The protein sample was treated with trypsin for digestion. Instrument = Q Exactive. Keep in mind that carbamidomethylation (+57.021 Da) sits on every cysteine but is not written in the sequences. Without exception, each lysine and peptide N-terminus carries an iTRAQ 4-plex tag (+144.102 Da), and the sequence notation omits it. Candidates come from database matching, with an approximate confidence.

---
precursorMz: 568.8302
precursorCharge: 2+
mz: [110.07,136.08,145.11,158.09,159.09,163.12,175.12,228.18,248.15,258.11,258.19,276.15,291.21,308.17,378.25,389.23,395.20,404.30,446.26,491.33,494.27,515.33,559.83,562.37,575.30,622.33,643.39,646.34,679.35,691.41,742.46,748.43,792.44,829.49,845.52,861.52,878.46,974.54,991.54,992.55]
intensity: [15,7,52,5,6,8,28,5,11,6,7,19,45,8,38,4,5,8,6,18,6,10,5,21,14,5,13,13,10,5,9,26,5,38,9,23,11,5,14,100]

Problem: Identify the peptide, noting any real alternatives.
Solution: MLGEALSK
Reliability: 99%
Runners-up: -

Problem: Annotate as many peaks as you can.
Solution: [(291.21, "y1"), (378.25, "y2"), (491.33, "y3"), (562.37, "y4"), (691.41, "y5"), (748.43, "y6"), (861.52, "y7"), (276.15, "b1"), (389.23, "b2"), (446.26, "b3"), (575.30, "b4"), (646.34, "b5"), (248.15, "a1"), (559.83, "p-H2O++"), (258.11, "internal GEA"), (145.11, "tag ion")]

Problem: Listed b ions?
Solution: b1, b2, b3, b4 and b5.

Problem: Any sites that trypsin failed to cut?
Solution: No, none.

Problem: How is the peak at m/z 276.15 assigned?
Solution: The ion b1 accounts for m/z 276.15: the first residue (M), charge 1+.